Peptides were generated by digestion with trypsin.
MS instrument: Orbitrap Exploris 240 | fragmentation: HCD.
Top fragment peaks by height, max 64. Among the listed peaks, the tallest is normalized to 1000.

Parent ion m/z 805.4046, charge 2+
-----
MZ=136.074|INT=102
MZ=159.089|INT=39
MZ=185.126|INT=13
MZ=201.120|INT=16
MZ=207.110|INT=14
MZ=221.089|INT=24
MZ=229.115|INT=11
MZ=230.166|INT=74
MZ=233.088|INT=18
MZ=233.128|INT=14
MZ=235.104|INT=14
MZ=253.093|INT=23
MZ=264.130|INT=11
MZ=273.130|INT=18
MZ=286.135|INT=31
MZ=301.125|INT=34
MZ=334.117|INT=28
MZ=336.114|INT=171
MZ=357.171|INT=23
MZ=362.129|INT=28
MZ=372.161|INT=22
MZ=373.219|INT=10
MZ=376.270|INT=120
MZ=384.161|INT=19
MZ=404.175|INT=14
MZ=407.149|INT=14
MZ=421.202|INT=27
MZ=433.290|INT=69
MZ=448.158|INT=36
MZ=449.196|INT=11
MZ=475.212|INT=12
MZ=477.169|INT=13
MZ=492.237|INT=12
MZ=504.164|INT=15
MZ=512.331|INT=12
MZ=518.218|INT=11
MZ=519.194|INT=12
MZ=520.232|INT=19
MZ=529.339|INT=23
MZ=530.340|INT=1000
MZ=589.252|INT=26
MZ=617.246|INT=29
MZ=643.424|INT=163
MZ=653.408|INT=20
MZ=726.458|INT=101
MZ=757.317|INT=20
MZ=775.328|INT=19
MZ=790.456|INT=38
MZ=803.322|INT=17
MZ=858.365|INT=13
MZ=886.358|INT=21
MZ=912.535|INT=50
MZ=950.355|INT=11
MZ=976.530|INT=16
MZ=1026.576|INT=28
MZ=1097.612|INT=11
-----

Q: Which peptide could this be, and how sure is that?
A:
* YGDLANWM[Oxidation]IPGK[TMT6plex] (99%)

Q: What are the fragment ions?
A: 136.074 -> imm Y | 159.089 -> imm W | 185.126 -> internal LA | 201.120 -> internal DL-CO | 221.089 -> b2 | 229.115 -> internal DL | 230.166 -> tag ion | 273.130 -> internal NW-CO | 286.135 -> internal GDL | 301.125 -> internal NW | 334.117 -> internal WM[Oxidation] | 336.114 -> b3 | 357.171 -> internal GDLA | 372.161 -> internal ANW | 376.270 -> y1 | 421.202 -> a4 | 433.290 -> y2 | 448.158 -> internal NWM[Oxidation] | 449.196 -> b4 | 492.237 -> a5 | 512.331 -> y3-H2O | 519.194 -> internal ANWM[Oxidation] | 520.232 -> b5 | 530.340 -> y3 | 617.246 -> b6-NH3 | 643.424 -> y4 | 726.458 -> y5-CH4SO | 790.456 -> y5 | 803.322 -> b7-NH3 | 912.535 -> y6-CH4SO | 950.355 -> b8-NH3 | 976.530 -> y6 | 1026.576 -> y7-CH4SO | 1097.612 -> y8-CH4SO

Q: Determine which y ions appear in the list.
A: y1, y2, y3, y4, y5 and y6.

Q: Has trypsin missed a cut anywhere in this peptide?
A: Zero missed sites.

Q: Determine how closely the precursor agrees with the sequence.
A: The calculated m/z equals 805.4159; accordingly, the error equals -14.1 ppm.

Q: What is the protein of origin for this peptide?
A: Succinyl-CoA:3-ketoacid coenzyme A transferase 1, mitochondrial (Oxct1, Q9D0K2), residues 407 to 418.